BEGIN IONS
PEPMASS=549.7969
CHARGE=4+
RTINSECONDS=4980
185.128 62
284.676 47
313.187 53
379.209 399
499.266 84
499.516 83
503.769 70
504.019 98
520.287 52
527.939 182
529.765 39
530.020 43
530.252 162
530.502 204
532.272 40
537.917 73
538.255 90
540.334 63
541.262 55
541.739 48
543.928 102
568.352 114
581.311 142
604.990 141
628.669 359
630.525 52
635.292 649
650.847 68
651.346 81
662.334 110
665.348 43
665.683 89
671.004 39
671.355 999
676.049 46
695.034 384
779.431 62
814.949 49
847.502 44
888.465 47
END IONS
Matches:
#1 IAQAAGRDLGQIEENDLVRK: highly likely, 90%
Modifications: none
Calculated monoisotopic mass: 2195.1658 Da
Precursor mass error: -3.3 ppm
Bond coverage: 6 of 19
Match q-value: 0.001
From protein: Disco-interacting protein 2 homolog B (Dip2b, Q3UH60)
Position in protein: 966-985
Order not shown by the fragments: G6-L9, G10-K20
Matched peaks: 650.847 [y11^2+] | 581.311 [y15^3+] | 604.990 [y16^3+] | 628.669 [y17^3+] | 671.355 [y18^3+] | 503.769 [y18^4+] | 695.034 [y19^3+] | 185.128 [b2] | 313.187 [b3] | 504.019 [y18^4+ isotope] | 651.346 [y11^2+ isotope]

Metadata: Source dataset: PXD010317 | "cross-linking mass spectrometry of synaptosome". In terms of species, the sample is from Mus musculus. Synaptosomes/microsomes isolated by sucrose-gradient centrifugation, cross-linked with 1 mM DSSO, reduced, alkylated, Lys-C/trypsin digested, SCX fractionated; C18 reversed-phase LC on Orbitrap with CID-MS2-MS3-ETD-MS2 acquisition. Experimental condition: run type: fraction series; strain: C57BL/6; material: hippocampus; extract: synaptosome fraction; treatment: DSSO cross-linking; fraction: SCX fraction 17. The protein sample was treated with trypsin for digestion. Instrument: LTQ Orbitrap Elite, CID.